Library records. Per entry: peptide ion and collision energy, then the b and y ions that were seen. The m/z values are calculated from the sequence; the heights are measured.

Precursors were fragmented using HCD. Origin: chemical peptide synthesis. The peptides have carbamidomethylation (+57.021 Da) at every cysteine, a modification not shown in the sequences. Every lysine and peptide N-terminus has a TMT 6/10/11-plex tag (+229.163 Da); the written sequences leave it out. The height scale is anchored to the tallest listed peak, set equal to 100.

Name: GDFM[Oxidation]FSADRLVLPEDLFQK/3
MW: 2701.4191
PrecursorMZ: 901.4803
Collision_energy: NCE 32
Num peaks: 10
376.28 50 y1+
402.22 75 b2+
504.33 25 y2+
553.31 25 y7++
764.49 100 y4+
793.98 100 y11++
799.42 25 b12++
879.51 25 y5+
969.98 50 b15++
1105.61 50 y7+

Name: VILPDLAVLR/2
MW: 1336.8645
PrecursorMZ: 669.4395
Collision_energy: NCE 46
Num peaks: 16
175.12 87 y1+
286.20 3 y5++
288.20 15 y2+
329.24 100 b1+
387.27 6 y3+
442.32 74 b2+
458.31 9 y4+
555.41 65 b3+
571.39 89 y5+
686.42 5 y6+
767.49 75 b5+
783.47 19 y7+
880.57 13 b6+
896.56 9 y8+
951.61 8 b7+
1009.64 12 y9+

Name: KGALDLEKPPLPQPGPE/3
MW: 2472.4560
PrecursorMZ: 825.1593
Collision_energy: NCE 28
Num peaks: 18
245.11 36 y2+
302.13 10 y3+
399.19 100 y4+
472.30 8 b5++
528.84 2 b6++
587.43 1 b1+
593.37 3 b7++
624.30 10 y6+
771.99 34 b8++
820.52 4 b9++
925.59 42 b11++
931.49 9 y9+
943.60 3 b5+
974.12 1 b12++
1038.15 73 b13++
1115.18 8 b15++
1185.72 2 b7+
1542.98 1 b8+

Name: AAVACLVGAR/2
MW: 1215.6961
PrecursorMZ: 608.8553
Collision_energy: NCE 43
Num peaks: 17
175.12 86 y1+
246.16 9 y2+
301.21 58 b1+
303.18 20 y3+
372.24 73 b2+
402.25 16 y4+
471.31 69 b3+
515.33 12 y5+
542.35 82 b4+
675.36 17 y6+
702.38 100 b5+
746.40 21 y7+
815.46 31 b6+
845.47 13 y8+
914.53 9 b7+
916.50 25 y9+
971.55 7 b8+

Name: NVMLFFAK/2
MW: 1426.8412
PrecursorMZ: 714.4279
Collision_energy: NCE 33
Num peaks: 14
344.21 87 b1+
376.28 58 y1+
443.28 97 b2+
447.31 59 y2+
574.32 100 b3+
594.38 70 y3+
687.41 78 b4+
741.45 94 y4+
834.47 58 b5+
854.53 57 y5+
981.54 31 b6+
985.57 72 y6+
1052.58 21 b7+
1084.64 27 y7+

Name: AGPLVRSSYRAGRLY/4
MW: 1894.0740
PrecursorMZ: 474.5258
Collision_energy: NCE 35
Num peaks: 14
182.08 29 y1+
301.21 5 b1+
358.23 100 b2+
412.27 10 b6++
439.59 14 b10+++
482.28 5 b12+++
493.26 5 y8++
499.30 19 b8++
508.29 19 y4+
532.30 10 y14+++
536.78 19 y9++
568.37 33 b4+
579.32 29 y5+
580.83 10 b9++

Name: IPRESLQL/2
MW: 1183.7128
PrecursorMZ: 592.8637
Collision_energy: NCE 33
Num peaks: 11
132.10 6 y1+
260.16 15 y2+
343.25 79 b1+
363.23 18 b4++
406.75 13 b5++
463.29 15 b6++
527.32 100 b7++
596.41 2 b3+
842.47 83 y7+
925.57 8 b6+
1053.63 2 b7+

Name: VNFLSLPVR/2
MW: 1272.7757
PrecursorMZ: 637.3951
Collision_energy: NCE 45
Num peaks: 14
175.12 100 y1+
274.19 4 y2+
329.24 38 b1+
371.24 36 y3+
443.28 49 b2+
484.32 12 y4+
571.36 12 y5+
590.35 64 b3+
684.44 7 y6+
703.43 36 b4+
790.47 47 b5+
831.51 5 y7+
903.55 8 b6+
945.55 14 y8+

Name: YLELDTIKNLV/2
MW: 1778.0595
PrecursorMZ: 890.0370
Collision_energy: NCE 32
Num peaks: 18
231.17 5 y2+
393.23 62 b1+
506.32 34 b2+
635.36 52 b3+
702.47 35 y4+
717.93 56 b8++
748.44 20 b4+
774.96 82 b9++
815.56 11 y5+
831.50 100 b10++
863.47 66 b5+
916.60 56 y6+
964.52 17 b6+
1031.63 23 y7+
1077.60 15 b7+
1144.71 22 y8+
1273.76 22 y9+
1386.84 23 y10+

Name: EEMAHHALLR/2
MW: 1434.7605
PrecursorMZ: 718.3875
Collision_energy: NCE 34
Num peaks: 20
175.12 84 y1+
288.20 9 y2+
359.21 34 b1+
472.32 21 y4+
482.73 53 b6++
488.26 42 b2+
518.25 100 b7++
574.79 55 b8++
609.38 20 y5+
619.30 26 b3+
631.33 44 b9++
690.33 48 b4+
746.44 22 y6+
817.48 17 y7+
827.39 63 b5+
948.52 40 y8+
1035.49 12 b7+
1077.56 24 y9+
1148.57 15 b8+
1261.66 28 b9+

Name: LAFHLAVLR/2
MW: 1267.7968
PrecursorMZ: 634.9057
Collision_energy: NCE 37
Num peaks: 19
175.12 100 y1+
288.20 11 y2+
343.25 46 b1+
349.71 79 b4++
406.26 54 b5++
414.29 34 b2+
441.77 84 b6++
458.31 14 y4+
491.31 30 b7++
561.36 64 b3+
571.39 21 y5+
698.42 56 b4+
708.45 37 y6+
811.50 30 b5+
855.52 38 y7+
882.54 43 b6+
926.56 89 y8+
981.61 33 b7+
1094.69 25 b8+

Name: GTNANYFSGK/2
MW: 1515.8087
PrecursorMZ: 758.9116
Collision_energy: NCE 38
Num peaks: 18
287.19 39 b1+
376.28 50 y1+
388.24 40 b2+
433.30 78 y2+
502.28 68 b3+
520.33 94 y3+
573.32 52 b4+
667.40 76 y4+
687.36 100 b5+
830.46 42 y5+
850.43 57 b6+
944.50 33 y6+
997.49 34 b7+
1015.54 21 y7+
1084.53 20 b8+
1129.58 15 y8+
1141.55 10 b9+
1230.63 8 y9+

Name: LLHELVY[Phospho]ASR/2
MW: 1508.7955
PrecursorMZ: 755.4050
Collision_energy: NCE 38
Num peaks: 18
175.12 57 y1+
262.15 13 y2+
333.19 9 y3+
343.25 100 b1+
418.27 19 b5++
456.34 58 b2+
467.80 10 b6++
527.74 10 y8++
576.22 11 y4+
589.31 11 b7++
593.40 22 b3+
722.44 41 b4+
788.37 30 y6+
835.52 19 b5+
917.41 15 y7+
934.59 13 b6+
1054.47 29 y8+
1167.56 18 y9+

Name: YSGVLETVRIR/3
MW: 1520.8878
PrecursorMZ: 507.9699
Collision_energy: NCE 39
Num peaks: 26
175.12 51 y1+
222.66 2 y3++
272.19 5 y4++
288.20 13 y2+
322.71 22 y5++
387.24 3 y6++
393.23 14 b1+
443.78 8 y7++
480.27 17 b2+
521.82 6 y9++
537.29 100 b3+
543.37 4 y4+
565.34 19 y10++
617.85 10 b9++
636.36 78 b4+
644.42 10 y5+
674.40 7 b10++
749.44 22 b5+
773.46 10 y6+
878.48 10 b6+
886.55 11 y7+
979.53 3 b7+
985.62 1 y8+
1042.64 3 y9+
1078.60 2 b8+
1129.67 6 y10+